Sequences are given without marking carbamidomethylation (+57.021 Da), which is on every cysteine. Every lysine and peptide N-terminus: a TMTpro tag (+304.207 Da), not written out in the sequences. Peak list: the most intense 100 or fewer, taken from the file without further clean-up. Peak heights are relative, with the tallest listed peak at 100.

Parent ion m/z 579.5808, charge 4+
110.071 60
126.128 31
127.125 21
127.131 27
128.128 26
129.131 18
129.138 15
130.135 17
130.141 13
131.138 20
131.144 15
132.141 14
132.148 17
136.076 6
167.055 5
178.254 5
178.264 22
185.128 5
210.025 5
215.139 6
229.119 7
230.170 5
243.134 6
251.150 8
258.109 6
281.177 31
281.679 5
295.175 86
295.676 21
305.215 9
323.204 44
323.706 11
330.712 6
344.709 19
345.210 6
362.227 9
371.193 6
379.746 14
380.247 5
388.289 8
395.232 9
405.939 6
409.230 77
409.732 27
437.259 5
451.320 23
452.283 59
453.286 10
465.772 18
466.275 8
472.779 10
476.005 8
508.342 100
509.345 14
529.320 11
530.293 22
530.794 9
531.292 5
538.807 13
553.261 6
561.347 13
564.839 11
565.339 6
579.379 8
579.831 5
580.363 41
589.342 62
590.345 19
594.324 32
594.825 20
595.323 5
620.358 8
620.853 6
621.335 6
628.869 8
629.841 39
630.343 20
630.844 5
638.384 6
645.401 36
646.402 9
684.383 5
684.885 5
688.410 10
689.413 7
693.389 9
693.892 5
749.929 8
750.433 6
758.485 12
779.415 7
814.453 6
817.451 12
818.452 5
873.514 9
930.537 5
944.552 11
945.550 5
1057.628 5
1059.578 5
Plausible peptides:
1. FHVELEQALADLHGK - almost certain
Modified residues: only the fixed ones; Cleavages seen: 14 of 14; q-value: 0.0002; Measured neutral mass: 2314.294 Da
Labelled peaks: 110.07 H immonium, 126.13 tag reporter, 127.13 tag reporter, 127.13 tag reporter, 128.13 tag reporter, 129.13 tag reporter, 129.14 tag reporter, 130.14 tag reporter, 130.14 tag reporter, 131.14 tag reporter, 131.14 tag reporter, 132.14 tag reporter, 132.15 tag reporter, 185.13 internal AL, 215.14 internal EL-28, 229.12 internal VE, 243.13 internal EL, 251.15 internal LH, 258.11 internal EQ, 295.18 b2(2+), 295.68 b2(2+) 13C, 305.22 whole tag, 323.20 y3(2+), 323.71 y3(2+) 13C, 344.71 b3(2+), 345.21 b3(2+) 13C, 371.19 internal LEQ, 379.75 y4(2+), 380.25 y4(2+) 13C, 409.23 b4(2+), 409.73 b4(2+) 13C, 437.26 y5(2+), 451.32 y1, 452.28 b1, 453.29 b1 13C, 465.77 b5(2+), 466.28 b5(2+) 13C, 472.78 y6(2+), 508.34 y2, 509.35 y2 13C, 529.32 y7(2+), 530.29 b6(2+), 530.79 b6(2+) 13C, 531.29 b6(2+) 13C2, 561.35 a2, 564.84 y8(2+), 565.34 y8(2+) 13C, 589.34 b2, 590.35 b2 13C, 594.32 b7(2+), 594.83 b7(2+) 13C, 595.32 b7(2+) 13C2, 620.36 y9-17(2+), 628.87 y9(2+), 629.84 b8(2+), 630.34 b8(2+) 13C, 630.84 b8(2+) 13C2, 645.40 y3, 646.40 y3 13C, 684.38 y10-18(2+), 684.89 y10-18(2+) 13C, 688.41 b3, 689.41 b3 13C, 693.39 y10(2+), 693.89 y10(2+) 13C, 749.93 y11(2+), 750.43 y11(2+) 13C, 758.49 y4, 779.42 b11(2+), 814.45 y12(2+), 817.45 b4, 818.45 b4 13C, 873.51 y5, 930.54 b5, 944.55 y6, 945.55 y6 13C, 1057.63 y7, 1059.58 b6

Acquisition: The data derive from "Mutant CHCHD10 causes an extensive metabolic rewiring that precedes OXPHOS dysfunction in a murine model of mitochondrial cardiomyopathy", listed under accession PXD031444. Biological source: Mus musculus. Conditions of this sample: material: heart. The proteins had been digested by trypsin. For these measurements the instrument was Orbitrap Fusion Lumos and fragmentation was done by HCD.